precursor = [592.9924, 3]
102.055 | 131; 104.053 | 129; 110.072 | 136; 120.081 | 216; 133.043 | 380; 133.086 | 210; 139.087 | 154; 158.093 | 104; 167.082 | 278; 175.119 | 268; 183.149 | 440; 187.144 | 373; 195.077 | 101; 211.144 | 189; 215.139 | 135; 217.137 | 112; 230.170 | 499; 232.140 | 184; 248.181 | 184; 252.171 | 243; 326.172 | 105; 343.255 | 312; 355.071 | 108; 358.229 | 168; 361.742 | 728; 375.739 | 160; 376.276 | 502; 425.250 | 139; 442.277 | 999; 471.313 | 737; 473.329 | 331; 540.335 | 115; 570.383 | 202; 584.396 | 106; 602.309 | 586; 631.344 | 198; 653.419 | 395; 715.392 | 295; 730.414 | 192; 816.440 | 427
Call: [TMT6plex]-LQLS[Phospho]PLTLC[Carbamidomethyl]PLGR - 99%
Formula: C73[13C]4H135N19[15N]O23PS
Precursor error: -1.0 ppm
Source protein: Transcription factor HIVEP3 (HIVEP3, Q5T1R4)
Protein positions: 2031-2043
Organism: Homo sapiens
Fragment ions: {"133.043": "immonium C(cam)", "158.093": "y1-17", "175.119": "y1", "183.149": "int PL-28", "187.144": "int LT-28", "211.144": "int PL", "215.139": "int LT", "230.170": "cleaved tag", "232.140": "y2", "343.255": "b1", "425.250": "y4-17", "442.277": "y4", "471.313": "b2", "584.396": "b3", "602.309": "y5", "653.419": "b4-98", "715.392": "y6", "816.440": "y7"}

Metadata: This sample is of Homo sapiens origin. Recorded for this sample: strain: MCF-7; material: cells; mixed conditions: estrogen; estrogen plus rapamycin. Instrument for these spectra: Q Exactive.